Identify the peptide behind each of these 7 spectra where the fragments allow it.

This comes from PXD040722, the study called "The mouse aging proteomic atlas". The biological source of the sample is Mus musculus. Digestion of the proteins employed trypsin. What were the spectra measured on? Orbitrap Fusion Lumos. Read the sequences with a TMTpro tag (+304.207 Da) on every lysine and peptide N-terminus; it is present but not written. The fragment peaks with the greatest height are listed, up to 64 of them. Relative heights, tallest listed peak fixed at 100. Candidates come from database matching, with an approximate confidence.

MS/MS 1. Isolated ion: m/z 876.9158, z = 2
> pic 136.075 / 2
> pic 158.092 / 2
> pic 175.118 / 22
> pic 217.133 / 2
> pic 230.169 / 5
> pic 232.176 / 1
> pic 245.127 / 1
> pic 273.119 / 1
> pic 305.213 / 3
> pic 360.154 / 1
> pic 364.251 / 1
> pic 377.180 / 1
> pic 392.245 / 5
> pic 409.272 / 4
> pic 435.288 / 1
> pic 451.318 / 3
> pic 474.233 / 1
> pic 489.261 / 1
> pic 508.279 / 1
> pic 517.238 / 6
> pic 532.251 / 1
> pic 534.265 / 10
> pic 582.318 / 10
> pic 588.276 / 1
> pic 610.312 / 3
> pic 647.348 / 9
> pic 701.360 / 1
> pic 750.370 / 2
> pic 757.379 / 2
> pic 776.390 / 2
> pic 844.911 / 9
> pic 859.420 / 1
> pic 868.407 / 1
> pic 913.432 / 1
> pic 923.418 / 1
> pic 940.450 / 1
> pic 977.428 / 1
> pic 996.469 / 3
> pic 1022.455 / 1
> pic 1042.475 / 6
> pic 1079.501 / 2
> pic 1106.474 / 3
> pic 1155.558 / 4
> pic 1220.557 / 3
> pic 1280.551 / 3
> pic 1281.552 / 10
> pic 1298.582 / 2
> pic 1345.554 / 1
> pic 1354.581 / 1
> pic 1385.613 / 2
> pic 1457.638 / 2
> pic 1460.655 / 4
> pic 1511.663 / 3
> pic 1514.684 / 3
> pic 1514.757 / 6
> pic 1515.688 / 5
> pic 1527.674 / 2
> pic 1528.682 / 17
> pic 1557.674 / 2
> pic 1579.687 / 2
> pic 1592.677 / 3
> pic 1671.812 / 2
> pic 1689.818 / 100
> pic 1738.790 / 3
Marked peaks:
mz,ion
136.075,immonium Y
158.092,y1-NH3
175.118,y1
273.119,y2-NH3
305.213,whole tag
360.154,internal PFD
364.251,a1
392.245,b1
517.238,y4-NH3
534.265,y4
582.318,a2
610.312,b2
647.348,y5
750.370,b4-CH4SO
776.390,y6
844.911,precursor-CH4SO++
913.432,b5-CH4SO
977.428,b5
996.469,y8
1042.475,b6-CH4SO
1106.474,b6
1155.558,b7-CH4SO
Candidates:
1. SW[Dioxidation]M[Oxidation]GYELPFDR [0.90]
Modifications: dioxidation on W2 and oxidation on M3; Stretches of unproven order: G4-Y5, P8-D10

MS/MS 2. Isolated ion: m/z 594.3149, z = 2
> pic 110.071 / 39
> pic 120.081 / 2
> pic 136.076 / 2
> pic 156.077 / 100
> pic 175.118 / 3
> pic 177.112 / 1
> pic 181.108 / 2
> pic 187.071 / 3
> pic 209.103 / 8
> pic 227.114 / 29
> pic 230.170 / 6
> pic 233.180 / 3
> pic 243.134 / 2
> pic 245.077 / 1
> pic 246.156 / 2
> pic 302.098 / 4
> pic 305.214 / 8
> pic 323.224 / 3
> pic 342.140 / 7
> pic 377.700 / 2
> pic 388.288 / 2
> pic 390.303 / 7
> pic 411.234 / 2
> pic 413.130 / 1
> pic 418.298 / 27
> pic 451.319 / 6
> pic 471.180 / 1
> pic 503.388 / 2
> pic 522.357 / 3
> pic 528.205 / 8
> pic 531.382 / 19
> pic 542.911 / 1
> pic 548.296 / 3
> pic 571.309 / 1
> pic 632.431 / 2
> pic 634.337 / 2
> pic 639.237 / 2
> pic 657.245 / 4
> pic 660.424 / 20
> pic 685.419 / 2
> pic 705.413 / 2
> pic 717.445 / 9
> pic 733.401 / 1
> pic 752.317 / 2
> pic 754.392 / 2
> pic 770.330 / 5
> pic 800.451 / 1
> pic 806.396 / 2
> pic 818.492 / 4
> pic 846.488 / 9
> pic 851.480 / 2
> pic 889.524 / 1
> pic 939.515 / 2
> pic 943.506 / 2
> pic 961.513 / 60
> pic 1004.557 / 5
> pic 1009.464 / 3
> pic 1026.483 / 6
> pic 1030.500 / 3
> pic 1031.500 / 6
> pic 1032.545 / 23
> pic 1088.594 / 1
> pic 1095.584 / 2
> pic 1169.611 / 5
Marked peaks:
mz,ion
110.071,immonium H
156.077,y1
187.071,internal EG
209.103,y2-H2O
227.114,y2
243.134,internal LE
245.077,internal ED
302.098,internal GED
305.214,whole tag
342.140,y3
390.303,a1
418.298,b1
471.180,y4
503.388,a2
528.205,y5
531.382,b2
632.431,a3
639.237,y6-H2O
657.245,y6
660.424,b3
717.445,b4
752.317,y7-H2O
770.330,y7
818.492,a5
846.488,b5
943.506,b6-H2O
961.513,b6
1004.557,a7
1032.545,b7
Candidates:
1. LLEGEDAH [0.99]
Modifications: only the fixed ones; Cleavage: one end was not made by the enzyme; Stretches of unproven order: none

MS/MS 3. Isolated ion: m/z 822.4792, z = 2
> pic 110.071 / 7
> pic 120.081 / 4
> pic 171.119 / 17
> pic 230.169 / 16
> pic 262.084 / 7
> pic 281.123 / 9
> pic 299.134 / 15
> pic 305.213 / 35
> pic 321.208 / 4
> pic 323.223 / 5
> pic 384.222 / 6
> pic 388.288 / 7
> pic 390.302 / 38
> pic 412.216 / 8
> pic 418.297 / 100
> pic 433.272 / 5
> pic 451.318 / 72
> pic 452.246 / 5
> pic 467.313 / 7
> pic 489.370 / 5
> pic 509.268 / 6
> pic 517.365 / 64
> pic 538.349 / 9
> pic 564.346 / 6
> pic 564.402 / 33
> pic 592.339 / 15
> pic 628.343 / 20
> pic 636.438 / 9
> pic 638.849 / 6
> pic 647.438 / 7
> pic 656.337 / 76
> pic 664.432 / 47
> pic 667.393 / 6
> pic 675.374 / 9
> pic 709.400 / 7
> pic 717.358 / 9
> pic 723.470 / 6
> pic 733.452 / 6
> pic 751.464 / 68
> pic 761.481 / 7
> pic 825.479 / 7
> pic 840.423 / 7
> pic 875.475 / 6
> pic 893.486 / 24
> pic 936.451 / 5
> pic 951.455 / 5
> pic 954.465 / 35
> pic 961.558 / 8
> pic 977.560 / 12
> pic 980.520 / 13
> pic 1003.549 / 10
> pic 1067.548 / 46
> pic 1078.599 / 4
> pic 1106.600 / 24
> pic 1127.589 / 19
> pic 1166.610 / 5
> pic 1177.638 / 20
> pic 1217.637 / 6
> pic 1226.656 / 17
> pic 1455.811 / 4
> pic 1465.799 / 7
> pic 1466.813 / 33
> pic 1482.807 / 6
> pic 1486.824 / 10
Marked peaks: -
Candidates: none found

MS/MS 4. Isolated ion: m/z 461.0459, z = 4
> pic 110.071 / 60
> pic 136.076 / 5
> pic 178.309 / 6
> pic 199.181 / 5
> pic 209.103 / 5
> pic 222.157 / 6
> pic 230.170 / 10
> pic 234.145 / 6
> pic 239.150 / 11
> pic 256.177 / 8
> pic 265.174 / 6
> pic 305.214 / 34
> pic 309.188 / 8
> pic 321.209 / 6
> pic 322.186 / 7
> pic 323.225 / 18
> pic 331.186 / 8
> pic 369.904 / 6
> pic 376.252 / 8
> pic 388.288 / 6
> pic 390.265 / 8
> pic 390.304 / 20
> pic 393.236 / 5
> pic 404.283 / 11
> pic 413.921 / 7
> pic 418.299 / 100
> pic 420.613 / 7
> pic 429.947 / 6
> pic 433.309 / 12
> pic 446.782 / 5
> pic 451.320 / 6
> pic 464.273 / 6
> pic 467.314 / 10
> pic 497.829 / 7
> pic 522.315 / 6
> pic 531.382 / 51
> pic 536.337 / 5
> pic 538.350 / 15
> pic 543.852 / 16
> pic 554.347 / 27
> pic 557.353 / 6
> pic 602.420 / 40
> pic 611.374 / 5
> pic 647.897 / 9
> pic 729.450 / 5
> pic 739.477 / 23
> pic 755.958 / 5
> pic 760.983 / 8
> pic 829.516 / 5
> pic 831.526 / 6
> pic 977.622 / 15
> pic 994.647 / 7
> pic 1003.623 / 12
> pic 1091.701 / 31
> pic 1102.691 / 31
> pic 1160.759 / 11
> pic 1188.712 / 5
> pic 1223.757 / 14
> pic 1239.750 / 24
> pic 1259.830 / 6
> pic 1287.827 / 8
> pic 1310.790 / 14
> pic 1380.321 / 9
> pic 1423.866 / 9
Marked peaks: -
Candidates: no reliable match

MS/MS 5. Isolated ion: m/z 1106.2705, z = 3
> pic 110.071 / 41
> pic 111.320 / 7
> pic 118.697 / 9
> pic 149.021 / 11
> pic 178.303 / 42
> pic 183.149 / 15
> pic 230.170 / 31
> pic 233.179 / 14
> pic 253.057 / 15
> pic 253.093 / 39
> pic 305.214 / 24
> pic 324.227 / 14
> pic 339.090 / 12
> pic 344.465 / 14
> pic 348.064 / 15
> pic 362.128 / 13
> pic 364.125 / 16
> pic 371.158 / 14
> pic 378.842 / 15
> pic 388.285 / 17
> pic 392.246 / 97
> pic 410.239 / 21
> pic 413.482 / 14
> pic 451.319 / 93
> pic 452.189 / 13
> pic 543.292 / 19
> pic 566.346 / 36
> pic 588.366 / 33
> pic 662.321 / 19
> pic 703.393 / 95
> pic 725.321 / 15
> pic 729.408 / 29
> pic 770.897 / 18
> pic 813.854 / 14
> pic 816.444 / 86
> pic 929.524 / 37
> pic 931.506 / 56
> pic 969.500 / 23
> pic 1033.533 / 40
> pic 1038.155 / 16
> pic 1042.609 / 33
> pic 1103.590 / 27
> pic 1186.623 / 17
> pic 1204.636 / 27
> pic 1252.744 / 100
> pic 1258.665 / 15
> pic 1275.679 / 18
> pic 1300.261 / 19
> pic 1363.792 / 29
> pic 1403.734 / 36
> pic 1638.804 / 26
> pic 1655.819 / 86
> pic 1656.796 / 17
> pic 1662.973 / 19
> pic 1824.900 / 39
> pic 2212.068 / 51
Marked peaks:
mz,ion
110.071,immonium H
253.093,internal HD
305.214,whole tag
324.227,internal PLL
392.246,b1
410.239,internal PALQ
451.319,y1
452.189,internal AQHD
566.346,y2
588.366,b3
703.393,b4
729.408,y3
770.897,b12++
816.444,y4
929.524,y5
931.506,b6
1042.609,y6
1103.590,b8
1186.623,b9-H2O
1204.636,b9
1252.744,y8
1275.679,b10
1403.734,b11
1638.804,b13-NH3
1655.819,b13
Candidates:
1. SPVDIDTATAQHDPALQPLLISYDK [0.99]
Modifications: only the fixed ones; Cleavage: one end was not made by the enzyme; Stretches of unproven order: P2-V3, I5-D6, T7-A8, P14-Q17, P18-L19

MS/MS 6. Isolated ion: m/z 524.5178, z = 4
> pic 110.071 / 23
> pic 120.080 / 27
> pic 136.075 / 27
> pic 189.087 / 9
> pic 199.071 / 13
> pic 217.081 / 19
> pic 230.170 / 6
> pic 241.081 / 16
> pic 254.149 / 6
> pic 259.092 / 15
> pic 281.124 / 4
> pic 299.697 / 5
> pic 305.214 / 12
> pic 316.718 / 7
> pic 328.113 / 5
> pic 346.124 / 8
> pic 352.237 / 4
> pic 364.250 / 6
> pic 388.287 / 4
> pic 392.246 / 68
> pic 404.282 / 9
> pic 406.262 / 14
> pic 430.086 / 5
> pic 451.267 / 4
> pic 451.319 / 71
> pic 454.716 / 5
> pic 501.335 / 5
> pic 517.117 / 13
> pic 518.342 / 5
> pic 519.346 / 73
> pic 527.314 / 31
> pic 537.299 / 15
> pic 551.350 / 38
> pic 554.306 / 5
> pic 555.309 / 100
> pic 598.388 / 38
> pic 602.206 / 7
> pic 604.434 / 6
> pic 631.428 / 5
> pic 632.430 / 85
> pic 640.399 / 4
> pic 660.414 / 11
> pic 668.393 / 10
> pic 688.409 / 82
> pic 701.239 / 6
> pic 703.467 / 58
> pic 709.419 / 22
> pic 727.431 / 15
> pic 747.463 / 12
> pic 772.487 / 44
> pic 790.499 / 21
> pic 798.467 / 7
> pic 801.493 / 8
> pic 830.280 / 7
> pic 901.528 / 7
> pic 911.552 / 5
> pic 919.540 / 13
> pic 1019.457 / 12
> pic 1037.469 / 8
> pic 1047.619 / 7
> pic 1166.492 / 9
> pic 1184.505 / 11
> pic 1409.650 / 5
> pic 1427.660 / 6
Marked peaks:
mz,ion
120.080,immonium F
136.075,immonium Y
299.697,y2++
305.214,whole tag
364.250,a1
392.246,b1
430.086,internal E[Cation:Al]EM[Oxidation]
451.319,y1
517.117,internal SE[Cation:Al]EM[Oxidation]
527.314,a2
537.299,b2-H2O
555.309,b2
598.388,y2
640.399,a3
668.393,b3
709.419,y3-H2O
727.431,y3
798.467,y4
911.552,y5
1019.457,b6-H2O
1037.469,b6
1166.492,b7-H2O
1184.505,b7
1409.650,y9-H2O
1427.660,y9
Candidates:
1. SYLSEEM[Oxidation]IAEFK with an aluminium ion in place of three protons (+23.958 Da) (unlocalised) [0.90]

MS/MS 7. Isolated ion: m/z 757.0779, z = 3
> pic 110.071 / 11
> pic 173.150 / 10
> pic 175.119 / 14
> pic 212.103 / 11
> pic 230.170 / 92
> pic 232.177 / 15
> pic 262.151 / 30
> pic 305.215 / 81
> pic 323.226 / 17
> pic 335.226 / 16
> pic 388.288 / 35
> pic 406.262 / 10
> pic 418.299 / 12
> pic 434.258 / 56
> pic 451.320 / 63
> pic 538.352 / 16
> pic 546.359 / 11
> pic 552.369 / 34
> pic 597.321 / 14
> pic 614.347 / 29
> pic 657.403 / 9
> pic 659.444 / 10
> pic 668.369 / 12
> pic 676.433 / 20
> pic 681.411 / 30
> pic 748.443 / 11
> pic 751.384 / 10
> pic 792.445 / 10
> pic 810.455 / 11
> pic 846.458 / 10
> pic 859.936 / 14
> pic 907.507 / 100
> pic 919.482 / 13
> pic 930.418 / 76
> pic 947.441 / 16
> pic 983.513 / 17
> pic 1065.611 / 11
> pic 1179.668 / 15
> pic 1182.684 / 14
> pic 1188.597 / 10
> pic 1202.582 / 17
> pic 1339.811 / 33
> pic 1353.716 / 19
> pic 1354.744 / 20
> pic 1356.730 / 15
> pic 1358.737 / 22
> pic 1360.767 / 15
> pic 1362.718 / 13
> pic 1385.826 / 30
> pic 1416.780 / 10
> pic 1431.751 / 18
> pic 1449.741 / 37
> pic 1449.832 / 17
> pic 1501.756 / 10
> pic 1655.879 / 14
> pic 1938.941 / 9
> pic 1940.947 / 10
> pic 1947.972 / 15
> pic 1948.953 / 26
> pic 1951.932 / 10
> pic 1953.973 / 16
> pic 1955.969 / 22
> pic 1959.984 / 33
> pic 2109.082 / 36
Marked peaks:
mz,ion
305.215,whole tag
406.262,a1
434.258,b1
451.320,y1
552.369,y2
597.321,b2
681.411,y3
792.445,y4-H2O
810.455,y4
907.507,y5
930.418,b4
1339.811,y6
1362.718,b5
1655.879,y8-NH3
Candidates:
1. EYW[Dioxidation]DKPEETK [0.90]
Modifications: dioxidation on W3; Stretches of unproven order: W3-D4